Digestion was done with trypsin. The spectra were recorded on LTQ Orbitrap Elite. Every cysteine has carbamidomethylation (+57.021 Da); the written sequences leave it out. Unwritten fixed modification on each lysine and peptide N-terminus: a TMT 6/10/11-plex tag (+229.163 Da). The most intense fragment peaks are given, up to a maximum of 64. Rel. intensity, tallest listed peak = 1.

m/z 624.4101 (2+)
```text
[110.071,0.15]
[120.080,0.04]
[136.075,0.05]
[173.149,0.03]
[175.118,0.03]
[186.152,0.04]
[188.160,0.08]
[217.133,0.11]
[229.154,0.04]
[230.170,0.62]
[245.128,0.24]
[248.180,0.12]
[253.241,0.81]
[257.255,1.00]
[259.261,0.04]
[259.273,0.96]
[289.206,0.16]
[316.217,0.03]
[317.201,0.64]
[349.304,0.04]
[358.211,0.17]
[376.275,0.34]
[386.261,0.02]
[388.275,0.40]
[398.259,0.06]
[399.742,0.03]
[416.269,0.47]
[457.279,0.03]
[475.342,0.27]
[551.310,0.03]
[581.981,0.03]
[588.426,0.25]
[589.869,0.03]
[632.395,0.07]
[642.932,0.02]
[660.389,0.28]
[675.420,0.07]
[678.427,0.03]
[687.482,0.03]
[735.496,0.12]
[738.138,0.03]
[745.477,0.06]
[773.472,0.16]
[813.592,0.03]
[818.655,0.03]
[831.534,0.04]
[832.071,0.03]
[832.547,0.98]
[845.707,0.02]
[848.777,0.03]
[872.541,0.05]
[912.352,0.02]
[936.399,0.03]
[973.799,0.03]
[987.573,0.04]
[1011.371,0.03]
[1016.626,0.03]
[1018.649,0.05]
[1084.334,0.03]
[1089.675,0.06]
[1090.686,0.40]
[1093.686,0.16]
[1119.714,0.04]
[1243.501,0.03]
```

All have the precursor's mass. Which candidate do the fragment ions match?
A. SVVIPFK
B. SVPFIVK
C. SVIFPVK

B, that is, SVPFIVK.

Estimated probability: 0.99
Marked peaks:
120.080,imm F
217.133,int PF-CO
230.170,intact tag
245.128,int PF
289.206,a1
317.201,b1
358.211,int PFI
376.275,y1
388.275,a2
398.259,b2-H2O
416.269,b2
457.279,int VPFI
475.342,y2
588.426,y3
632.395,a4
660.389,b4
735.496,y4
745.477,a5
773.472,b5
832.547,y5
872.541,b6